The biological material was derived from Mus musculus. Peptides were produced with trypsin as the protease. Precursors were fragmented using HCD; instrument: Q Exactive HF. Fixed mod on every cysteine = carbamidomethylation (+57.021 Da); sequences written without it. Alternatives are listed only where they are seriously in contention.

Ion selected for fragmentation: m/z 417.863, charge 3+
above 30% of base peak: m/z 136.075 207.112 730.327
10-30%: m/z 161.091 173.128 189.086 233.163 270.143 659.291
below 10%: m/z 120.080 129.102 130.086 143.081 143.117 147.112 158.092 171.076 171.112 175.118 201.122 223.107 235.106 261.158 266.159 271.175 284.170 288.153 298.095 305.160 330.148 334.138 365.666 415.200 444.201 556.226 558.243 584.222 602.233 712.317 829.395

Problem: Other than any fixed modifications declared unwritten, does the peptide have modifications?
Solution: No, there is none to report.

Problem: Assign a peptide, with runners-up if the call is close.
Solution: AYSTVATNCHK, probability 99%

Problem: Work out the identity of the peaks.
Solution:
136.075 imm(Y)
207.112 a2
730.327 y6
659.291 y5
173.128 internal-TV-28
189.086 internal-ST
161.091 internal-ST-28
270.143 internal-STV-18
829.395 y7
284.170 y2
171.076 internal-ST-18
235.106 b2
147.112 y1
558.243 y4
712.317 y6-18
129.102 y1-18
444.201 y3
201.122 internal-TV
171.112 internal-VA
266.159 y2-18
365.666 y6^2+
130.086 y1-17
415.200 y7^2+
143.117 internal-VA-28
288.153 internal-STV
330.148 y5^2+
298.095 internal-CH

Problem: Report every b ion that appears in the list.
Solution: b2.

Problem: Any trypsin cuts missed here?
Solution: There are none.

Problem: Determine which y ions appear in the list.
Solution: y1, y2, y3, y4, y5, y6 and y7.

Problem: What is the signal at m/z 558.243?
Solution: The identity of the m/z 558.243 peak is y4: the last 4 residues (NCHK), charge 1+.